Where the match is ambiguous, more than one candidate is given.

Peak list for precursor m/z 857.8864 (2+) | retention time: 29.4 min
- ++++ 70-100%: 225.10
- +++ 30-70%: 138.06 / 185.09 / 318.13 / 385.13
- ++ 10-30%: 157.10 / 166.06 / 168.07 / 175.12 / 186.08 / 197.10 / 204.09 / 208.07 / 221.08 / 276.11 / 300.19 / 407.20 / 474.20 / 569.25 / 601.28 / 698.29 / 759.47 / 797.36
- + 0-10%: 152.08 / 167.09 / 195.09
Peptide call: SHC(+57.02)IAEVKEDDLPSD
How sure: very high
Mods: carbamidomethylation on C3
Share of listed intensity explained: 63%
Cleavages seen: 7 of 14
Protein: Albumin (ALB, P35747)
Location: 310-324
Taxon: Equus caballus
Precursor neutral mass: 1713.758 Da
Peptide ends: one end was not made by the enzyme
Annotated peaks:
ion	m/z
internal-PS-CO	157.10
internal-PS	185.09
a2	197.10
y2	221.08
b2	225.10
y3	318.13
b3	385.13
internal-C(+57.02)IAE	474.20
b5	569.25
b6	698.29
b7	797.36

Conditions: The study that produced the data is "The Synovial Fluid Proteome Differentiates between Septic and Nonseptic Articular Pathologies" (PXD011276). The sample derives from Equus caballus. The sample: material: synovial fluid; health: osteochondrosis; extract: ProteoMiner low-abundance protein enrichment, on-bead tryptic digest. Enzyme used for proteolysis: trypsin. Measured on Q Exactive.